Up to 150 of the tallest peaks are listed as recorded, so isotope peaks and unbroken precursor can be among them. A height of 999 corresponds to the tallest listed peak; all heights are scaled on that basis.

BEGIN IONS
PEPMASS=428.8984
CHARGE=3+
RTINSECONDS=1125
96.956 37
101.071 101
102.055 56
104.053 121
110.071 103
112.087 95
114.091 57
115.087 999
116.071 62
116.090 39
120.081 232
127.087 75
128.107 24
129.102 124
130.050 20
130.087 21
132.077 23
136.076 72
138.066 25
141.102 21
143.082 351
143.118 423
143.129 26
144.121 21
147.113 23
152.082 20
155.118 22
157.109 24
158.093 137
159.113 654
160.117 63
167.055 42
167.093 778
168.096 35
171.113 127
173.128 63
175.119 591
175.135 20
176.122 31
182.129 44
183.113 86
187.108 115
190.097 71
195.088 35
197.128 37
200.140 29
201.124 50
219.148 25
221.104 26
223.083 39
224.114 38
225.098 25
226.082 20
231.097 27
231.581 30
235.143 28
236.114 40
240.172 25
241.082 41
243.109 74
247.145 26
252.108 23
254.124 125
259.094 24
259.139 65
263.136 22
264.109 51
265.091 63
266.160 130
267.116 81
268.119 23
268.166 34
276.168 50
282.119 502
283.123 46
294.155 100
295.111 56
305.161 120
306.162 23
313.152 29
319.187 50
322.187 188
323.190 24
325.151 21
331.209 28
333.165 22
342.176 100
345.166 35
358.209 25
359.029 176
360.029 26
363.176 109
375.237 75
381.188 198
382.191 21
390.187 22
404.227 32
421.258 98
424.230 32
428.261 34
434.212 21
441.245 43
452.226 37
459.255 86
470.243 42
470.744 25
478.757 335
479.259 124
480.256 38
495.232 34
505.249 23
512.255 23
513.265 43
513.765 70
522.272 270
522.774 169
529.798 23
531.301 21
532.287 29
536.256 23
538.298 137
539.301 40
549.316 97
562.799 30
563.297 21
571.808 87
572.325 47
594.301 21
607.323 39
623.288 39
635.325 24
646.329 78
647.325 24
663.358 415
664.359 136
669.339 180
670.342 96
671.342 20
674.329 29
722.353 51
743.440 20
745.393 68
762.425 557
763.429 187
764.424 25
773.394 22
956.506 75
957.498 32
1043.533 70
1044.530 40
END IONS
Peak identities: 175.119 y1 +R | 322.187 y2 +F | 421.258 y3 +V | 549.316 y4 +Q | 663.358 y5 +N | 762.425 y6 +V | 956.506 y7 +H[Carbamidomethyl] | 478.757 y7++ | 1043.533 y8 +S | 522.272 y8++ | 571.808 y9++ +V | 607.323 y10++ +A | 143.082 b2 +AA | 157.109 y1-H2O | 158.093 y1-NH3 | 305.161 y2-NH3 | 404.227 y3-NH3 | 531.301 y4-H2O | 532.287 y4-NH3 | 646.329 y5-NH3 | 745.393 y6-NH3 | 470.243 y7-NH3++ | 513.265 y8-H2O++ | 513.765 y8-NH3++ | 562.799 y9-H2O++ | 505.249 b5-H2O | 115.087 a2 | 143.118 internal-AV-CO | 159.113 internal-VS-CO | 171.113 internal-AV | 187.108 internal-VS | 219.148 internal-VF-CO | 243.109 internal-NQ | 247.145 internal-VF | 254.124 internal-SH[Carbamidomethyl]-CO | 264.109 internal-SH[Carbamidomethyl]-H2O | 266.160 internal-H[Carbamidomethyl]V-CO | 282.119 internal-SH[Carbamidomethyl] | 294.155 internal-H[Carbamidomethyl]V | 342.176 internal-VNQ | 363.176 internal-VSH[Carbamidomethyl]-H2O | 381.188 internal-VSH[Carbamidomethyl] | 441.245 internal-VNQV | 452.226 internal-AVSH[Carbamidomethyl] | 480.256 internal-VSH[Carbamidomethyl]V | 495.232 internal-SH[Carbamidomethyl]VN | 536.256 internal-H[Carbamidomethyl]VNQ | 101.071 imm. Q | 110.071 imm. H | 112.087 imm. R-NH3 | 120.081 imm. F | 116.090 a2 M+1 | 144.121 internal-AV-CO M+1 | 160.117 internal-VS-CO M+1 | 176.122 y1 M+1 | 283.123 internal-SH[Carbamidomethyl] M+1 | 306.162 y2-NH3 M+1 | 323.190 y2 M+1 | 382.191 internal-VSH[Carbamidomethyl] M+1 | 470.744 y7-NH3++ M+1 | 479.259 y7++ M+1 | 522.774 y8++ M+1 | 563.297 y9-H2O++ M+1 | 664.359 y5 M+1 | 763.429 y6 M+1 | 1044.530 y8 M+1
Call: AAVSH[Carbamidomethyl]VNQVFR - probable
Elemental formula: C56H89N19O16
Calculated mass: 1283.6735 Da
Share of listed intensity explained: 68%
Measured neutral mass: 1283.673 Da
Order not shown by the fragments: none

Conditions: The proteins were cleaved with trypsin. Precursor fragmentation: HCD.